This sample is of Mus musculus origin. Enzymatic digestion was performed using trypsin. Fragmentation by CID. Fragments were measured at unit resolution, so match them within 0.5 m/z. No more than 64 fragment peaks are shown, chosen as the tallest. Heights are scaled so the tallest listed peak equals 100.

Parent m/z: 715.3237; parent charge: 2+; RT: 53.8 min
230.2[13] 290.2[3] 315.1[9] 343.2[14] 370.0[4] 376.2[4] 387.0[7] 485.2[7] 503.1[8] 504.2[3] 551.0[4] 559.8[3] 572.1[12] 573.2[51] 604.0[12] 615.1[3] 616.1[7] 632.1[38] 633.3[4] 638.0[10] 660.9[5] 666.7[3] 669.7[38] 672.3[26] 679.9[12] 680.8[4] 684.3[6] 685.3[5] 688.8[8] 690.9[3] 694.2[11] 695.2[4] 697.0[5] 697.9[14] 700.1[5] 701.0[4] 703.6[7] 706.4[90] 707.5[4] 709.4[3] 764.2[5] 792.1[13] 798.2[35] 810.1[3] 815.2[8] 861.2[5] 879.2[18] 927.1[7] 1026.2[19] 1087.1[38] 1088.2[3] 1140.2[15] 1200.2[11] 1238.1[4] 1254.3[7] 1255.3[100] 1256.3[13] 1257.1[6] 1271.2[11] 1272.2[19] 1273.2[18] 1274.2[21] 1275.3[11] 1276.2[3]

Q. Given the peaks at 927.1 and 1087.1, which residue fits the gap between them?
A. Here the gap is 160.0, a match for cysteine (C) with carbamidomethylation with its residue mass of 160.0.

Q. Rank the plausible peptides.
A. [TMT6plex]-LC[Carbamidomethyl]EC[Carbamidomethyl]SFNDR, 0.99

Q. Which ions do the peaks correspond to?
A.
ion	m/z
b8	1255.3
parent-H2O++	706.4
b3	632.1
y8	1087.1
y6	798.2
b6	1026.2
b5	879.2
b7	1140.2
b1	343.2
b4	792.1
b8 isotope	1256.3
a3	604.0
y5	638.0
a1	315.1
b2	503.1
b2-H2O	485.2
y7	927.1
y3-NH3	387.0
a4	764.2
b5-H2O	861.2
y4	551.0
b3 isotope	633.3
b3-NH3	615.1
b2 isotope	504.2
y8 isotope	1088.2